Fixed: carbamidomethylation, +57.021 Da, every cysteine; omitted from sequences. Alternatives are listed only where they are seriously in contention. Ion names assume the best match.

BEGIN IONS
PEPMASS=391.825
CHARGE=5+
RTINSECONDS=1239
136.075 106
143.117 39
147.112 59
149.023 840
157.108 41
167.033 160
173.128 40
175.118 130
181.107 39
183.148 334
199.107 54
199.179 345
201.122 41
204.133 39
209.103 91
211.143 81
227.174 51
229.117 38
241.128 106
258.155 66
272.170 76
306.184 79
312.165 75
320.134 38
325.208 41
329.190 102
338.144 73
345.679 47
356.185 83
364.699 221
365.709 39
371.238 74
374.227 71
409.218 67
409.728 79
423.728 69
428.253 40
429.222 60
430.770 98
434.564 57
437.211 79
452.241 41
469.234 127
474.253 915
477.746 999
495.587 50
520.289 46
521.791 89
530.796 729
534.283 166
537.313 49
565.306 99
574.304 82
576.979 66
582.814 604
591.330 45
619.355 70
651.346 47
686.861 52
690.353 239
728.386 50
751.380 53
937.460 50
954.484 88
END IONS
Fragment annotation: 136.075 [Y immonium]; 157.108 [y1-H2O]; 175.118 [y1]; 199.179 [a2]; 227.174 [b2]; 272.170 [y2]; 320.134 [int EAH-H2O]; 338.144 [int EAH]; 356.185 [y5-NH3(2+)]; 364.699 [y5(2+)]; 429.222 [y6(2+)]; 434.564 [y10(3+)]; 437.211 [int VEAH]; 469.234 [y7-NH3(2+)]; 477.746 [y7(2+)]; 534.283 [y8(2+)]; 574.304 [y4-NH3]; 576.979 [y14(3+)]; 582.814 [y9(2+)]; 591.330 [y4]; 651.346 [y10(2+)]; 686.861 [y11(2+)]; 728.386 [y5]; 751.380 [y12(2+)]; 937.460 [y7-NH3]; 954.484 [y7]
Sequences that fit:
* IIKVEAHPIPEHYRPR (99%)
Organism: Phaeodactylum tricornutum; Observed mass: 1954.089 Da

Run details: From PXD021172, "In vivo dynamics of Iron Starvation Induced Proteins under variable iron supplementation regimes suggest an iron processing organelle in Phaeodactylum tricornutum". Species: Phaeodactylum tricornutum. Sample details: material: cells. Proteins were cut into peptides with trypsin. Mass spectrometer used: Q Exactive Plus.